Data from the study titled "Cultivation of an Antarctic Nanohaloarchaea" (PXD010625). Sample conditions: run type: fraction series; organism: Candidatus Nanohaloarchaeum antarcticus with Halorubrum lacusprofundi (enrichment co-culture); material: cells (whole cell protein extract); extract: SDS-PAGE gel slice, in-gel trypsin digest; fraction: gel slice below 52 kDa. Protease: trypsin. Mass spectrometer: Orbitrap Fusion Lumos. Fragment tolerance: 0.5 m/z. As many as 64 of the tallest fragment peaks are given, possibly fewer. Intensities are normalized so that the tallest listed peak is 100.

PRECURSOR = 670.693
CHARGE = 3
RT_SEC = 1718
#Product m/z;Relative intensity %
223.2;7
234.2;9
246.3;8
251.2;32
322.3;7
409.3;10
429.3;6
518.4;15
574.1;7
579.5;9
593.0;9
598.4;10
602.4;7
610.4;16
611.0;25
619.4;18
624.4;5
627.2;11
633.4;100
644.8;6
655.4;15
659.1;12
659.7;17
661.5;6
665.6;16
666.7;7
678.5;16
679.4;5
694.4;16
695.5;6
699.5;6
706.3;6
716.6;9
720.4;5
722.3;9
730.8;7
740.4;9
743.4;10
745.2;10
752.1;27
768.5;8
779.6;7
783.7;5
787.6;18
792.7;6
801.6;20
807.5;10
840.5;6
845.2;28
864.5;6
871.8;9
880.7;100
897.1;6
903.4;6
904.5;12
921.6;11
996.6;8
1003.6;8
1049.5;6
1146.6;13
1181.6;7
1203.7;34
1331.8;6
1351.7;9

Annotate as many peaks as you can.
246.3: y2+ +VK, 409.3: y3+ +Y, 579.5: y5+ +AV, 694.4: y6+ +D, 921.6: y8+ +NI, 1049.5: y9+ +Q, 1146.6: y10+ +P, 574.1: y10++, 1331.8: y12+ +KG, 787.6: y14++ +LE, 845.2: y15++ +D, 880.7: y16++ +A, 633.4: y17+++ +H, 251.2: b2+ +LH, 322.3: b3+ +A, 864.5: b8+, 659.1: b12++, 716.6: b13++ +D, 752.1: b14++ +A, 801.6: b15++ +V, 903.4: y8-H2O+, 904.5: y8-NH3+, 234.2: b2-NH3+, 223.2: a2+, 807.5: y7+ or b7+, 1203.7: y11+ or b11+, 695.5: y6+ isotope

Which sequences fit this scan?
LHADLEKGPQNIDAVYVK
Match confidence: 99%

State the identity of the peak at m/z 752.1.
At m/z 752.1 the ion is b14++, which denotes the first 14 residues (LHADLEKGPQNIDA), charge 2+.

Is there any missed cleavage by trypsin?
1 (after K7).

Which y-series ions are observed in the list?
y2, y3, y5, y6, y8, y9, y10, y12, y14, y15, y16 and y17.

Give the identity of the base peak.
The peak at m/z 633.4 is assigned to y17+++, which represents the last 17 residues (HADLEKGPQNIDAVYVK), charge 3+.